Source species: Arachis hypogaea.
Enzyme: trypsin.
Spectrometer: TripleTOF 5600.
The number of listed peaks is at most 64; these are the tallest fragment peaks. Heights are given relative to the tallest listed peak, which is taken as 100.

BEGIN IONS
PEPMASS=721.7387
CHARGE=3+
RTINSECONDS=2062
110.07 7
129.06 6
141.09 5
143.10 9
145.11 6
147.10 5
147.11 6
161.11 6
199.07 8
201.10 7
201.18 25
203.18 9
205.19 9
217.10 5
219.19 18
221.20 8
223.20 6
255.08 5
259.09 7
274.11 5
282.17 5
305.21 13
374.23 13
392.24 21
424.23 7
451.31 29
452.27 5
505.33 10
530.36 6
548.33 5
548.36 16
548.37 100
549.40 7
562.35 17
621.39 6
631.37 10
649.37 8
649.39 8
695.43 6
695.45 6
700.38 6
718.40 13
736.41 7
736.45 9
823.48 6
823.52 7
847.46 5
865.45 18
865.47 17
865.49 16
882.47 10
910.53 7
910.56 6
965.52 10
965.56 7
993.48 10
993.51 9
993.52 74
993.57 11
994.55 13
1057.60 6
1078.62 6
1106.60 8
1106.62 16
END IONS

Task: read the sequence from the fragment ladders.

Converting the precursor at m/z 721.7387 (3+) to neutral mass gives 2162.194 Da.

y ions in order from the C-terminus, measured from water plus a proton (19.018):
y1 451.31: +432.29 = K(+304.21)
y2 548.37: +97.06 = P
y3 695.45: +147.08 = F
y(n) 910.53: +215.08 = tentatively N + T, or Q + S, order unknown
y(n) 1057.60: +147.07 = F
Subtract the last y ion from the whole peptide (MH+): 1105.60 = a gap, not read here

We read the b series from the N-terminus, starting from a proton (1.007):
b1 392.24: +391.23 = S with the terminal +304.21
b2 505.33: +113.09 = L/I
b3 562.35: +57.02 = G
b4 649.37: +87.02 = S
b5 736.41: +87.04 = S
b6 865.45: +129.04 = E
b7 993.51: +128.06 = Q
b8 1106.60: +113.09 = L/I

That gives [iTRAQ8plex]-SLGSSEQLF[gap 215.08]FPK[iTRAQ8plex]; these steps do not settle the rest. Mass does not tell L from I, so L stands for either.

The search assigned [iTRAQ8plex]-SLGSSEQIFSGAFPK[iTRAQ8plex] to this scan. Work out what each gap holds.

SGA weighs 215.091, for the gap of 215.08.
Peptide mass: 2162.183 Da (calculated).

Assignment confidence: 0.99
Peaks accounted for:
b1: 392.24
y1: 451.31
b2: 505.33
y2-H2O: 530.36
y2: 548.37
b3: 562.35
b4-H2O: 631.37
b4: 649.37
y3: 695.45
b5-H2O: 718.40
b5: 736.41
b6-H2O: 847.46
b6: 865.45
y6: 910.53
a7: 965.52
b7: 993.51
y7: 1057.60
b8: 1106.60